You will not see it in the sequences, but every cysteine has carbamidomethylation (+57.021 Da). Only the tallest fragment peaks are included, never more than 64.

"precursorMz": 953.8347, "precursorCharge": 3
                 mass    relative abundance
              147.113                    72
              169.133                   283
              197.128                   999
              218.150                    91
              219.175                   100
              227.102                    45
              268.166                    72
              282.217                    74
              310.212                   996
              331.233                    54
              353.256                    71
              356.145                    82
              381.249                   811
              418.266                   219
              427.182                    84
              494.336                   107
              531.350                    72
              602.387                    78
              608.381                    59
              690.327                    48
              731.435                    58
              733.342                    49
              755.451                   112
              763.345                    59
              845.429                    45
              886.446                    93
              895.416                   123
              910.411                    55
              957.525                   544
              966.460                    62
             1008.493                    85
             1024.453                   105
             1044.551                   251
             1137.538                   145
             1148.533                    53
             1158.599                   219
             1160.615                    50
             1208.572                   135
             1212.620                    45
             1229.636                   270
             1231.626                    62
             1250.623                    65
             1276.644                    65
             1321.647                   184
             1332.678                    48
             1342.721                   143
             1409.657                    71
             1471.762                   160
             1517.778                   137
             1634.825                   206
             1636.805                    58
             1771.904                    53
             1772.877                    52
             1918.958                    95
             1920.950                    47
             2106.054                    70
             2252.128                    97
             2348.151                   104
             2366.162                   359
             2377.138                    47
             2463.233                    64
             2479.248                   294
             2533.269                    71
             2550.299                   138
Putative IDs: {"(+26)-LGLALNFSVFHYEIANSPEEAISLAK": "90%"}
Modified residues: an acetaldehyde adduct on the N-terminus
Precursor mass error: -1.1 ppm
Explained intensity: 79%
Backbone bonds with an ion: 22 of 25
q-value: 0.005
Taxon: Homo sapiens
Precursor neutral mass: 2858.482 Da
Fragment assignments:
| m/z | ion |
|---|---|
| 147.113 | y1 |
| 218.150 | y2 |
| 331.233 | y3 |
| 418.266 | y4 |
| 531.350 | y5 |
| 602.387 | y6 |
| 731.435 | y7 |
| 957.525 | y9 |
| 1044.551 | y10 |
| 1158.599 | y11 |
| 1229.636 | y12 |
| 1342.721 | y13 |
| 1471.762 | y14 |
| 1634.825 | y15 |
| 886.446 | y16++ |
| 1918.958 | y17 |
| 2252.128 | y20 |
| 2366.162 | y21 |
| 2479.248 | y22 |
| 2550.299 | y23 |
| 197.128 | b2 |
| 310.212 | b3 |
| 381.249 | b4 |
| 494.336 | b5 |
| 608.381 | b6 |
| 755.451 | b7 |
| 1517.778 | b13 |
| 1212.620 | y12-NH3 |
| 2348.151 | y21-H2O |
| 1231.626 | y22-NH3++ |
| 2533.269 | y23-NH3 |
| 169.133 | a2 |
| 282.217 | a3 |
| 353.256 | a4 |
| 227.102 | internal PE |
| 356.145 | internal PEE |
| 427.182 | internal PEEA |

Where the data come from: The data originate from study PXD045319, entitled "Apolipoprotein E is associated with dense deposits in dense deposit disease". The sample was prepared from Homo sapiens. FFPE kidney sections; glomeruli laser-microdissected, heat-extracted in Tris/zwittergent, reduced (TCEP), alkylated, trypsin/LysC digested; nanoLC C18 80-min gradient, DDA on Orbitrap Exploris 480 or Q Exactive HF. Conditions of this sample: material: laser-microdissected glomeruli (FFPE kidney biopsy); clinical group: dense deposit disease. Proteins were subjected to digestion with trypsin.